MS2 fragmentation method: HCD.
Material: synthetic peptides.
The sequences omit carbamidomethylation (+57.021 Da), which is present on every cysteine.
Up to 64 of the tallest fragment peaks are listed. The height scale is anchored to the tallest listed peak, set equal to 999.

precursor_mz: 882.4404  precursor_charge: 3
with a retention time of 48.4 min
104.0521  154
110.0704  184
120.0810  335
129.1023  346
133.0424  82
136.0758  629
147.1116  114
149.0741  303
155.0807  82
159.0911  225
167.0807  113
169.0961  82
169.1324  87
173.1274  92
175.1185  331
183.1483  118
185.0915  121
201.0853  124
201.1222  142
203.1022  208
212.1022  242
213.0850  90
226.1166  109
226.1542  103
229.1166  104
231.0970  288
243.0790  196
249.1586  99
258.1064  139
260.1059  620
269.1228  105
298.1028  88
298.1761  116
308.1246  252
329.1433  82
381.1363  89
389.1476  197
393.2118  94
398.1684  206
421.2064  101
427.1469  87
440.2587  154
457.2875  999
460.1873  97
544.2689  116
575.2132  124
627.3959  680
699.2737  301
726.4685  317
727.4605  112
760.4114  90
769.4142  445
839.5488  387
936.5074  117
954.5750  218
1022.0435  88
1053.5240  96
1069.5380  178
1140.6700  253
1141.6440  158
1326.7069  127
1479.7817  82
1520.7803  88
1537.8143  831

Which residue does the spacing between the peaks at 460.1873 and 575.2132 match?
The gap comes to 115.0259. The residue that fits is aspartate (D), residue mass 115.0269.

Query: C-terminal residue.
R, that is, arginine.

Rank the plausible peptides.
MQEADISGYIPNGEWDLVGIPGKR
Certainty: 99%

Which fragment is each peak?
- 104.0521: M immonium
- 136.0758: Y immonium
- 155.0807: internal-PG
- 159.0911: W immonium
- 173.1274: internal-IS-CO
- 175.1185: y1
- 201.0853: internal-EA
- 201.1222: internal-IS
- 212.1022: internal-PN
- 229.1166: internal-DI
- 243.0790: b2-NH3
- 258.1064: internal-QE
- 260.1059: b2
- 269.1228: internal-PNG
- 308.1246: internal-SGY
- 329.1433: internal-QEA
- 389.1476: b3
- 398.1684: internal-PNGE
- 421.2064: internal-ISGY
- 440.2587: y4-NH3
- 457.2875: y4
- 460.1873: b4
- 575.2132: b5
- 627.3959: y6
- 699.2737: internal-PNGEWD
- 726.4685: y7
- 760.4114: y14-H2O^2
- 769.4142: y14^2
- 839.5488: y8
- 954.5750: y9
- 1140.6700: y10
- 1326.7069: y12
- 1520.7803: y14-NH3
- 1537.8143: y14

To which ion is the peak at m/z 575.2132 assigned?
The ion b5 accounts for m/z 575.2132: the first 5 residues (MQEAD), charge 1+.

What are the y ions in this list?
y1, y4, y6, y7, y8, y9, y10, y12 and y14.